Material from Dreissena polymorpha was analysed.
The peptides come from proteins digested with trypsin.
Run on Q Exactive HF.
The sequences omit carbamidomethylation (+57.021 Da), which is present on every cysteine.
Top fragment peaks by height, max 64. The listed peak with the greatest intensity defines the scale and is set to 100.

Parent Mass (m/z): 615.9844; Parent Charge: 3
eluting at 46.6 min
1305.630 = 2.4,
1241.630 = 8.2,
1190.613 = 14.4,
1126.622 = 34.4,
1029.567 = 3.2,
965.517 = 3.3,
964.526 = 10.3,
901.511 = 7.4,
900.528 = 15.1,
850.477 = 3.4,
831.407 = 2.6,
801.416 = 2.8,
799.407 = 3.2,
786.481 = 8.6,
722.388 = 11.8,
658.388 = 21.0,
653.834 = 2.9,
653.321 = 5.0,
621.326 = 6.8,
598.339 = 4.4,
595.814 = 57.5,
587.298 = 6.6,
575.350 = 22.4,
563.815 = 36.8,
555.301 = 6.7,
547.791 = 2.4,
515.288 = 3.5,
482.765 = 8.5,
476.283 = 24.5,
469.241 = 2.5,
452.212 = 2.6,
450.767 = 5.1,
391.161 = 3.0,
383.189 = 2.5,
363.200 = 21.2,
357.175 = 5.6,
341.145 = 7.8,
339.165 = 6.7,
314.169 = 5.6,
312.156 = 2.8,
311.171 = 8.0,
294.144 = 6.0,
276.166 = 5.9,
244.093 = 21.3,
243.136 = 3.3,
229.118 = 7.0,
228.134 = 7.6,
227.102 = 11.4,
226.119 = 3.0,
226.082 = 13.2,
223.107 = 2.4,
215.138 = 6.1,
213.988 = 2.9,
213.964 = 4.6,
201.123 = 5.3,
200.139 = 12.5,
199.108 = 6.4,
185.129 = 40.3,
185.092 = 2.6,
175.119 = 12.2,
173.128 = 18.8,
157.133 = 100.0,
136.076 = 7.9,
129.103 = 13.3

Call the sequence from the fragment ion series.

In neutral form, the 3+ precursor at m/z 615.9844 has a mass of 1844.931 Da.

Stepping through the y ions from the C-terminus, beginning from water plus a proton (19.018):
y1 175.119: +156.101 = R
y2 276.166: +101.047 = T
y3 363.200: +87.034 = S
y4 476.283: +113.083 = L/I
y5 575.350: +99.067 = V
y6 722.388: +147.038 = M(+15.99)
y7 850.477: +128.089 = K
y8 964.526: +114.049 = N
y10 1190.613: +226.087 = a gap that could be E + P
y11 1305.630: +115.017 = D
From the final y ion to the whole peptide (MH+): 540.31 = a stretch that the mass alone does not identify

Start at 1.007 (a proton) and follow the b series from the N-terminus:
b2 185.129: +184.122 = a gap that could be A + L/I
b3 314.169: +129.040 = E

Between the cleavages of b 314.169 and y 1305.630, by the precursor mass: 227.15 = a gap that could be A + R, or K + V, or L/I + N, or Q + V

Reading, N- to C-terminus: <184.122>E<227.15>D<226.087>NKM[Oxidation]VLSTR (unresolved stretches are given as masses). Leu and Ile weigh the same, so both are written L.

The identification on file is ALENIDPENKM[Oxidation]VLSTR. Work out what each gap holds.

Gap 184.122 -> AL (184.121)
Gap 227.15 -> NI (227.127)
Gap 226.087 -> PE (226.095)
Its calculated mass is 1844.930 Da, and the precursor gives 1844.931.

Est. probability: 99%
Assignments: 175.119 y1 +R | 276.166 y2 +T | 363.200 y3 +S | 476.283 y4 +L | 575.350 y5 +V | 722.388 y6 +M[Oxidation] | 850.477 y7 +K | 964.526 y8 +N | 482.765 y8^2+ | 1190.613 y10 +PE | 595.814 y10^2+ | 1305.630 y11 +D | 653.321 y11^2+ | 831.407 y14^2+ +ENI | 185.129 b2 +AL | 314.169 b3 +E | 658.388 y6-CH4SO | 786.481 y7-CH4SO | 900.528 y8-CH4SO | 450.767 y8-CH4SO^2+ | 1029.567 y9-CH4SO | 1126.622 y10-CH4SO | 563.815 y10-CH4SO^2+ | 587.298 y10-NH3^2+ | 621.326 y11-CH4SO^2+ | 799.407 y14-CH4SO^2+ | 157.133 a2 | 173.128 internal LS-CO | 199.108 internal PE-CO | 200.139 internal NI-CO | 201.123 internal LS | 226.082 internal EN-H2O | 227.102 internal PE | 228.134 internal NI | 229.118 internal ID | 244.093 internal EN | 339.165 internal LEN-H2O | 341.145 internal PEN | 357.175 internal LEN | 469.241 internal PENK